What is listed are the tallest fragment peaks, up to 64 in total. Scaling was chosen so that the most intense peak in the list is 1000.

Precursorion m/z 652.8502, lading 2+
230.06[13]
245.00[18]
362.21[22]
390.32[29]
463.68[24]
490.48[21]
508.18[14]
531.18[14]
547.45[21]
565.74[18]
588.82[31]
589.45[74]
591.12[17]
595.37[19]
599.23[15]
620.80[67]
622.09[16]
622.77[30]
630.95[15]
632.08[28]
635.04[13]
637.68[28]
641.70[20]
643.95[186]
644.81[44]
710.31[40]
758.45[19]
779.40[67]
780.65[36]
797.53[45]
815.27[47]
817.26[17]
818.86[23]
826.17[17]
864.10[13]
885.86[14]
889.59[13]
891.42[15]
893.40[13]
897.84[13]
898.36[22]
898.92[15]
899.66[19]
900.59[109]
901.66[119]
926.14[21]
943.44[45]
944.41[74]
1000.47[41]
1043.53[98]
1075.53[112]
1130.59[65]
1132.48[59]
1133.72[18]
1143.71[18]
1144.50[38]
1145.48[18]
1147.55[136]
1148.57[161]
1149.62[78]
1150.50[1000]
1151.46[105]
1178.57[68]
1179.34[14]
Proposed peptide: [TMTpro]-GQGYSFVSR, high
Chemical formula: C52[13C]7H90N14[15N]2O17 | Backbone bonds with an ion: 7 of 8 | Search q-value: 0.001 | Protein: MAGUK p55 subfamily member 2 (Mpp2, Q9WV34) | Specificity: one end was not made by the enzyme | Order not shown by the fragments: G3-Y4
Ion assignments: 815.27 y7+, 943.44 y8+, 362.21 b1+, 710.31 b4+, 797.53 b5+, 944.41 b6+, 1043.53 b7+, 1130.59 b8+, 779.40 b5-H2O+, 643.95 precursor-H2O++

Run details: Sampled organism(s): Mus musculus. Sample conditions: material: retina; mixed conditions: nine mouse strains at 4, 12 and 18 months, both sexes, plus pooled carrier channel. The enzyme used for digestion was trypsin. Setup: Orbitrap Eclipse, CID. Fragment masses are of low resolution, good to about 0.5 m/z.